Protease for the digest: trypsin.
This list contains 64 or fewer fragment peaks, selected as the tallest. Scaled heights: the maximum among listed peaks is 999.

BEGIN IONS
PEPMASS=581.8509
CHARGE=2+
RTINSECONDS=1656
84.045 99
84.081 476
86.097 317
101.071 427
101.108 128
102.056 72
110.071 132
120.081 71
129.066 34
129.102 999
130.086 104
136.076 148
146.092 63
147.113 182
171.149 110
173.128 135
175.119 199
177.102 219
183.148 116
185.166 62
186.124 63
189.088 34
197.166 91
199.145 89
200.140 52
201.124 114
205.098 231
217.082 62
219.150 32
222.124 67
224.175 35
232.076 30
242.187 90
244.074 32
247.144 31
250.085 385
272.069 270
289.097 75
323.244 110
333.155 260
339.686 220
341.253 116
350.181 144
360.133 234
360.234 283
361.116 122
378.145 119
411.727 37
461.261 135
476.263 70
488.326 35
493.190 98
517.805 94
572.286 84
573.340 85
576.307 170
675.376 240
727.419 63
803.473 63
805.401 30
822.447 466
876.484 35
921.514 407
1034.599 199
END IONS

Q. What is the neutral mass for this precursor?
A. Result 1161.687 Da; calc: (m/z − 1.00728) × 2.

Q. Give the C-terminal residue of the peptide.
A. The residue is arginine (R).

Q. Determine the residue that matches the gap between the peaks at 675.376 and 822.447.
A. Gap 147.071: phenylalanine (F), residue mass 147.068.

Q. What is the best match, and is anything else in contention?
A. KLVFVTDKGR (prob. 0.99)

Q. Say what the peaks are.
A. 175.119: y1 | 360.234: y3 | 576.307: y5 | 675.376: y6 | 822.447: y7 | 411.727: y7(2+) | 921.514: y8 | 461.261: y8(2+) | 1034.599: y9 | 517.805: y9(2+) | 242.187: b2 | 341.253: b3 | 488.326: b4 | 803.473: b7 | 224.175: b2-H2O | 323.244: b3-H2O | 101.108: a1 | 573.340: precursor-NH3(2+) | 84.081: immonium K-NH3 | 86.097: immonium L/I | 120.081: immonium F

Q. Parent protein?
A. Zymogen granule membrane protein 16 (ZG16, O60844, Homo sapiens), residues 107 to 116.

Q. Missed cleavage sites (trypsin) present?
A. 2 altogether: after K1 and K8.

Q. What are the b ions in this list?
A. b2, b3, b4 and b7.